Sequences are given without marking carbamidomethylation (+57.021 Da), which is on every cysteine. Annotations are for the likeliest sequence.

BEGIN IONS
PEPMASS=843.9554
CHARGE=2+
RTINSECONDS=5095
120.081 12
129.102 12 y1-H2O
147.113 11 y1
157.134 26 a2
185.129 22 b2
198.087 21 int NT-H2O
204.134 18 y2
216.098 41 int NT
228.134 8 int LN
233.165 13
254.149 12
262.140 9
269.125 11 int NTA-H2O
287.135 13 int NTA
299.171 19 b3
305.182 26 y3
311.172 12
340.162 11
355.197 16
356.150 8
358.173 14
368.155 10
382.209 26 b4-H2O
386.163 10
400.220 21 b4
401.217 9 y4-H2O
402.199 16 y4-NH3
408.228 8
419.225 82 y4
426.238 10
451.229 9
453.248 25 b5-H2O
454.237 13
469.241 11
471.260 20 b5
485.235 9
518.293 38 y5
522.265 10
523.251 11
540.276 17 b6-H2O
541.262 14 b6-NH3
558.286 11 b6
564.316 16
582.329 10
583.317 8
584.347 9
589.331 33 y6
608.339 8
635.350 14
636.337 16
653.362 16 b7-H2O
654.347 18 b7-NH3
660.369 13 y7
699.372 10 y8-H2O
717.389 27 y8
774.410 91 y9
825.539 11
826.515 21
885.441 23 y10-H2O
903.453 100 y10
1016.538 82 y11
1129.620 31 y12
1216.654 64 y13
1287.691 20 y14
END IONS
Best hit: ALNTASLIEGGAAVNTGK [near certain]
Intensity explained: 76%
Cleavages seen: 16 of 17
Organism: Helicobacter cinaedi
Order not fixed by the main ion series: A1-L2

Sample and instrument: The sample was taken from Helicobacter cinaedi CCUG 18818 = ATCC BAA-847. The sample: strain: ATCC BAA-847. For digestion, trypsin was used. Run on Q Exactive HF.